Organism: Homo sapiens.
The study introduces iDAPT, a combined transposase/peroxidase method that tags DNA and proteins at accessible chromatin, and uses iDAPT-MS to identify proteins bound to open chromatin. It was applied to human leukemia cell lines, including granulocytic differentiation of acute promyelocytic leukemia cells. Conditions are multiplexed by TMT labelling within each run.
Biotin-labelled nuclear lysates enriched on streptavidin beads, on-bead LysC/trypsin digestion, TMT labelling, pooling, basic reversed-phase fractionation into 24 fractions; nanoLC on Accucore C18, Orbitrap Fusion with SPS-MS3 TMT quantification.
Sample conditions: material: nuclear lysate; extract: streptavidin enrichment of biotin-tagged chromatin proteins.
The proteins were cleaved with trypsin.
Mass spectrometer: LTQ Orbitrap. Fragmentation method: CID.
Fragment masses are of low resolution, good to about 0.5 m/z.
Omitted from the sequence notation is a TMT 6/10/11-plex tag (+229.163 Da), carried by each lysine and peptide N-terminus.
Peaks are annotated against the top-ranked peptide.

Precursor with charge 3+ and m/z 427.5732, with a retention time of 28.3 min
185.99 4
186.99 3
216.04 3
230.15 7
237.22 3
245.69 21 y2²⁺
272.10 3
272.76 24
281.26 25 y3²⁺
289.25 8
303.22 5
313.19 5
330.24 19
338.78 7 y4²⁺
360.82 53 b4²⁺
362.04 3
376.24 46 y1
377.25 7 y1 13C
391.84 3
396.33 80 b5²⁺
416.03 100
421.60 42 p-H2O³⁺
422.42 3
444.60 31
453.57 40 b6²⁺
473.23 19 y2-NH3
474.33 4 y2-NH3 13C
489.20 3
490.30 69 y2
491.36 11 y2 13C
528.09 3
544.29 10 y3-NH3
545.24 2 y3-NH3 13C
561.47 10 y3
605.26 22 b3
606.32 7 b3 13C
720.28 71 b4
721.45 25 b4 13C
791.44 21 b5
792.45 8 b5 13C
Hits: {"MPFDANK": 0.98}
Formula: C52[13C]8H95N11[15N]2O15S
Theoretical neutral mass: 1279.7000 Da
Precursor error: -1.8 ppm
Matched intensity: 72%
Bond coverage: 4 of 6
Protein match: Beta-catenin-like protein 1 (CTNNBL1, Q8WYA6)
Protein positions: 253-259
Observed mass: 1279.698 Da
Order taken from the database: M1-F3